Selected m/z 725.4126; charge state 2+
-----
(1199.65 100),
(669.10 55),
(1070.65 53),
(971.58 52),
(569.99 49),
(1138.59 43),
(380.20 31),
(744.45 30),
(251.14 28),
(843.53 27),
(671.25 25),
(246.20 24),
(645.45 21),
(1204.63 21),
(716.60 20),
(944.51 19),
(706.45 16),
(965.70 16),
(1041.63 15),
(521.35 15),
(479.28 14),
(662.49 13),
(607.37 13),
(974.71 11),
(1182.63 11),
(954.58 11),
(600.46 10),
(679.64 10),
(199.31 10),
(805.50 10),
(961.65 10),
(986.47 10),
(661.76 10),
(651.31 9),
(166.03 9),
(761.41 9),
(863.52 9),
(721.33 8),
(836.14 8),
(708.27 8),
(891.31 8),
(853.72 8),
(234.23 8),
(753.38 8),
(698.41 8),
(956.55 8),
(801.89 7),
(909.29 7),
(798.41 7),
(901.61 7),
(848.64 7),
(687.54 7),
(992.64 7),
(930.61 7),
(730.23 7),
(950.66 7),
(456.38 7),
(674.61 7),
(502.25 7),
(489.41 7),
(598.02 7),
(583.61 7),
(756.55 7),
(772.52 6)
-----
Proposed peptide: IHEVQVVGVKDAR (secure)
Elemental formula: C63H108N20O19
Theoretical neutral mass: 1448.8100 Da
Matched intensity: 57%
Backbone bonds with an ion: 9 of 12
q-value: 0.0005
Taxon: Pogona vitticeps
Identified fragments: 234.23 (b2-NH3); 246.20 (y2); 251.14 (b2); 380.20 (b3); 479.28 (b4); 489.41 (y4); 600.46 (y11²⁺); 607.37 (b5); 645.45 (y6); 669.10 (y12²⁺); 706.45 (b6); 716.60 (parent-H2O²⁺); 744.45 (y7); 805.50 (b7); 843.53 (y8); 944.51 (b9-NH3); 954.58 (y9-NH3); 961.65 (b9); 971.58 (y9); 1070.65 (y10); 1182.63 (y11-NH3); 1199.65 (y11); 1204.63 (b11)

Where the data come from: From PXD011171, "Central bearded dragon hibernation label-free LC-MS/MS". Organism: Pogona vitticeps. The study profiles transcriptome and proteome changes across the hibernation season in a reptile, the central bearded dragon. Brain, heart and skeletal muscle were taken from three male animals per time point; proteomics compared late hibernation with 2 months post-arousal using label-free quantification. Digest: trypsin. The experiment used Orbitrap Fusion Lumos as its mass spectrometer. Expect fragment mass errors of up to 0.5 m/z.